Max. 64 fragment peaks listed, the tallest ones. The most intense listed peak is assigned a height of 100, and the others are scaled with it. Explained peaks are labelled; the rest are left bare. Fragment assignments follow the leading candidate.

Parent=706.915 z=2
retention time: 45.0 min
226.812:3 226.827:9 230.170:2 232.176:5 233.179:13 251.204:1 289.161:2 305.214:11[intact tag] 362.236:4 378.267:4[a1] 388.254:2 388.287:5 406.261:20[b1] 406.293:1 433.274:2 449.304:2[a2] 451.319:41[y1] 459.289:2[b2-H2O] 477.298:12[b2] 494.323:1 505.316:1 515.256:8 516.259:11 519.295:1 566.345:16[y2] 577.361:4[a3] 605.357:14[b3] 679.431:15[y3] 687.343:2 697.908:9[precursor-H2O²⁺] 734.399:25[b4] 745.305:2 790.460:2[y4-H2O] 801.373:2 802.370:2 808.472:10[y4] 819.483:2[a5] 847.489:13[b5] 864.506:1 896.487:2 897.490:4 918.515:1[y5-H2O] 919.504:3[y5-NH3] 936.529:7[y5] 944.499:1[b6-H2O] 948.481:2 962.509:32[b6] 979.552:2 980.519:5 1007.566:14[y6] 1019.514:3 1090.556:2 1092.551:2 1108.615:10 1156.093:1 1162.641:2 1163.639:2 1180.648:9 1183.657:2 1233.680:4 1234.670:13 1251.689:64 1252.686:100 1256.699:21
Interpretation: (tmtpro)-TAQELDK(tmtpro) - confident, 99%
Modifications: a TMTpro tag on the N-terminus and a TMTpro tag on K7; Elemental formula: C49[13C]14H107N11[15N]4O20; Monoisotopic mass: 1411.8168 Da; Intensity explained: 44%; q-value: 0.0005; Measured neutral mass: 1411.815 Da

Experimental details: Enzymatic digestion was performed using trypsin. Instrument for these spectra: Orbitrap Fusion Lumos.